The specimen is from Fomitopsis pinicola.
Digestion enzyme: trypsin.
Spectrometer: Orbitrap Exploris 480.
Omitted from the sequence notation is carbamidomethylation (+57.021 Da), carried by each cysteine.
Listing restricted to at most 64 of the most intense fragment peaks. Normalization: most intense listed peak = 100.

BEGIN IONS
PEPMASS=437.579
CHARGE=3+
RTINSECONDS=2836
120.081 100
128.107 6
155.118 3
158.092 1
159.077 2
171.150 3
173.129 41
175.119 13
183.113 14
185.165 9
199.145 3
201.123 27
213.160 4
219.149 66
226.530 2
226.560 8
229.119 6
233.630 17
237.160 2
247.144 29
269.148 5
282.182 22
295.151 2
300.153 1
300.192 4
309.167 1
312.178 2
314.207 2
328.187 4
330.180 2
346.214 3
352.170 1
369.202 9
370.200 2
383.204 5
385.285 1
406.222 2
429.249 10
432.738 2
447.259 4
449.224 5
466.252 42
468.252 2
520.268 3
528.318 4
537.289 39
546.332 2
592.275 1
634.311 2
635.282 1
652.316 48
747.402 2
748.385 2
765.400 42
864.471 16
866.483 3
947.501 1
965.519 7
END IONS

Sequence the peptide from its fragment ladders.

The neutral mass calculated from the precursor m/z 437.579 and charge 3+ is 1309.715 Da.

Beginning at water plus a proton (19.018), read the y ions from the C-terminus:
y1 175.119: +156.101 = R
y2 312.178: +137.059 = H
y3 369.202: +57.024 = G
y4 466.252: +97.050 = P
y5 537.289: +71.037 = A
y6 652.316: +115.027 = D
y7 765.400: +113.084 = L/I
y8 864.471: +99.071 = V
y9 965.519: +101.048 = T
Between the last y ion and the whole peptide (MH+): 345.20 = a gap, not read here

Here is the b series, read from the N-terminus and starting from a proton (1.007):
b2 247.144: +246.137 = a gap consistent with F + V
b3 346.214: +99.070 = V
b4 447.259: +101.045 = T
b5 546.332: +99.073 = V

Sequence with mass gaps: (246.137 Da)VTVLDAPGHR. L = Leu or Ile.

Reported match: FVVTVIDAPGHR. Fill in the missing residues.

Gap 246.137 -> FV (246.137)
Total: 1309.714 Da calculated, 1309.715 Da from the precursor.

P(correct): 0.99
Matched peaks: y1 = 175.119; y2 = 312.178; y3 = 369.202; y4 = 466.252; y4++ = 233.630; y5 = 537.289; y5++ = 269.148; y6 = 652.316; y7 = 765.400; y7++ = 383.204; y8 = 864.471; y8++ = 432.738; y9 = 965.519; b2 = 247.144; b3 = 346.214; b4 = 447.259; b5 = 546.332; y1-NH3 = 158.092; y2-NH3 = 295.151; y3-NH3 = 352.170; y4-NH3 = 449.224; y5-NH3 = 520.268; y6-H2O = 634.311; y9-H2O = 947.501; b4-H2O = 429.249; b5-H2O = 528.318; a2 = 219.149; internal VV-CO = 171.150; internal VT-CO = 173.129; internal VT-H2O = 183.113; internal VI-CO = 185.165; internal VV = 199.145; internal VT = 201.123; internal VI = 213.160; internal ID = 229.119; internal VVT-H2O = 282.182; internal IDA = 300.153; internal VVT = 300.192; internal TVI = 314.207; internal VID = 328.187; immonium F = 120.081